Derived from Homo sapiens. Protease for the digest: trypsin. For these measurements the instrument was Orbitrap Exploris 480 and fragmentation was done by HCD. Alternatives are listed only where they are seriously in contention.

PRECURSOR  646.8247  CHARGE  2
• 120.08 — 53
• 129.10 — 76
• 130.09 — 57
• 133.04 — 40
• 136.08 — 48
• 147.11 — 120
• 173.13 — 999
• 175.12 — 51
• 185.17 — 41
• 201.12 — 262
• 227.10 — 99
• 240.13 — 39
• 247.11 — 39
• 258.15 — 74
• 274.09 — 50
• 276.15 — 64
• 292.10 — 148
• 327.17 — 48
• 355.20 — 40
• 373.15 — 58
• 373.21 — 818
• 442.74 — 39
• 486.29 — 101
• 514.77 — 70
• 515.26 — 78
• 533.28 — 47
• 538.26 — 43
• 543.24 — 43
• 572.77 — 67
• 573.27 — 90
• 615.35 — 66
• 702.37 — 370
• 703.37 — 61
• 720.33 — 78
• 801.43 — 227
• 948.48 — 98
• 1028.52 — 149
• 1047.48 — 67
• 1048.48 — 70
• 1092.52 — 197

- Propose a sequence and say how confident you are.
  #1 SLGSM[Oxidation]VSEIPEK | 0.99

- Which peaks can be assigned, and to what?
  {"y1-H2O": 129.10, "y1-NH3": 130.09, "y1": 147.11, "a2": 173.13, "b2": 201.12, "internal PE": 227.10, "b3-H2O": 240.13, "internal M[Oxidation]V": 247.11, "b3": 258.15, "internal GSM[Oxidation]-H2O": 274.09, "y2": 276.15, "internal GSM[Oxidation]": 292.10, "b4-H2O": 327.17, "y3-H2O": 355.20, "y3": 373.21, "y4": 486.29, "y10-NH3(2+)": 538.26, "b6-H2O": 573.27, "y5": 615.35, "y6": 702.37, "y7": 801.43, "y8": 948.48, "y10-CH4SO": 1028.52, "y10": 1092.52}

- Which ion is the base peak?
  m/z 173.13 is labelled a2, which refers to the first 2 residues (SL), charge 1+, minus CO.

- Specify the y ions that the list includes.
  y1, y2, y3, y4, y5, y6, y7, y8 and y10.

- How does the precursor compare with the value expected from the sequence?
  The error is +1.5 ppm, given a calculated m/z of 646.8238.